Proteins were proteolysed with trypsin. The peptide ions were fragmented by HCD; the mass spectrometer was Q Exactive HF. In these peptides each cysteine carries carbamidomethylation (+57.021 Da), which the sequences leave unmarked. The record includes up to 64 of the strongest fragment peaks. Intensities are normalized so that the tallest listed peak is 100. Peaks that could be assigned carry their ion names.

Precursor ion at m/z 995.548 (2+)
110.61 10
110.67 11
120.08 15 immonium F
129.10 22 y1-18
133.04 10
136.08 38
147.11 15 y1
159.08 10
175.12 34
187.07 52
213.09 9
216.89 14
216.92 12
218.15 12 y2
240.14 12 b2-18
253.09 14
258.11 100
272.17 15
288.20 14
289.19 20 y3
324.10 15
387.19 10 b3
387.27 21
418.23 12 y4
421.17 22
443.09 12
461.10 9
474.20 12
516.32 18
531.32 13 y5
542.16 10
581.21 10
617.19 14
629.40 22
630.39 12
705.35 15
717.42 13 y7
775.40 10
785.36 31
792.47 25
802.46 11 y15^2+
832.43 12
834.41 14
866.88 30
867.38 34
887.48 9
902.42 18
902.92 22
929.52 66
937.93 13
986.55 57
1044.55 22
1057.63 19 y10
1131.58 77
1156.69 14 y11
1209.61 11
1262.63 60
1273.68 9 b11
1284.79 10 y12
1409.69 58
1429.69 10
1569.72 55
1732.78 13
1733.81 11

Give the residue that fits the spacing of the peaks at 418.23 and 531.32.
Observed difference: 113.09. Matching residue: leucine or isoleucine (L/I). Residue mass: 113.08.

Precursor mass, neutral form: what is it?
1989.081 Da, the result of (m/z minus 1.00728) times 2.

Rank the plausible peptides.
- EKEFGDKVNLLSVLEAAK (prob. 99%)

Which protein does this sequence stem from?
Peroxiredoxin-like 2A (PRXL2A, Q9BRX8), residues 200 to 217.

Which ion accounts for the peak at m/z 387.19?
The annotation at m/z 387.19 is b3, which stands for the first 3 residues (EKE), charge 1+.